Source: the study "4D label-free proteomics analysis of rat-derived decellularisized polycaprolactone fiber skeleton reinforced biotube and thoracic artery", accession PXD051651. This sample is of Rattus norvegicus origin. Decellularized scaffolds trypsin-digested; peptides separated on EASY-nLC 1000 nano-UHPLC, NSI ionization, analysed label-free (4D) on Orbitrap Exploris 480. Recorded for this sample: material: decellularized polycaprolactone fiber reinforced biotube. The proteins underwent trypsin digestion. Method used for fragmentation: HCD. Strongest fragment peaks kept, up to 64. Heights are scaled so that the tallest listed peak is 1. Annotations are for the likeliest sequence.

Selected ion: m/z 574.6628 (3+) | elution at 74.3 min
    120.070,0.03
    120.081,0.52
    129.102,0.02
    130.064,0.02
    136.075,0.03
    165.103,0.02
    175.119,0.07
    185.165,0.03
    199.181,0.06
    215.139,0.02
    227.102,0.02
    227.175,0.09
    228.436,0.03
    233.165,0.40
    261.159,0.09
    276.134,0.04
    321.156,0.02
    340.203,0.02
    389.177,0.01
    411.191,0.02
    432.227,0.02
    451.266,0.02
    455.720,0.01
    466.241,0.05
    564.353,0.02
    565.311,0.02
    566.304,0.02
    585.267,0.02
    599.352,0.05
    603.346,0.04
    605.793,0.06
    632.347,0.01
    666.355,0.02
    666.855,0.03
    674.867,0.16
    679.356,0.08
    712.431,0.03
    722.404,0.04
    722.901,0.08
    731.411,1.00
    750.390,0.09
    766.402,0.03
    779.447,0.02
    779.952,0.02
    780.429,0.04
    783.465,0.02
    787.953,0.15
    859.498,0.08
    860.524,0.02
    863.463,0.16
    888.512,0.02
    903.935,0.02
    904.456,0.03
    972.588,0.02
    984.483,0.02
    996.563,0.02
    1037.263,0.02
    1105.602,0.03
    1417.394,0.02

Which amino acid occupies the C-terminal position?
Residue: arginine (R).

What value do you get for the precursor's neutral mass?
Computed: 1720.967 Da. Method: (m/z − 1.00728) × 3.

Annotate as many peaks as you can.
{"immonium F": 120.081, "immonium Y": 136.075, "y1+": 175.119, "internal IL-CO": 199.181, "internal IL": 227.175, "a2+": 233.165, "b2+": 261.159, "y2-NH3+": 321.156, "y3+": 466.241, "y4+": 565.311, "y11-NH3++": 666.355, "y11++": 674.867, "y5+": 679.356, "y12-H2O++": 722.404, "y12-NH3++": 722.901, "y12++": 731.411, "y6+": 750.390, "y13-NH3++": 779.447, "y13-NH3++ 13C": 779.952, "y13++": 787.953, "b7+": 859.498, "y7+": 863.463, "b8+": 972.588, "y9+": 1105.602}

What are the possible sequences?
FILSRLEIANVQYR
Conf.: 99%

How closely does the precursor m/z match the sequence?
+2.4 ppm, based on a calculated m/z of 574.6614.

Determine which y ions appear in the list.
y1, y3, y4, y5, y6, y7, y9, y11, y12 and y13.

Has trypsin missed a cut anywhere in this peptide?
1, located after R5.

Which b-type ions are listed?
b2, b7 and b8.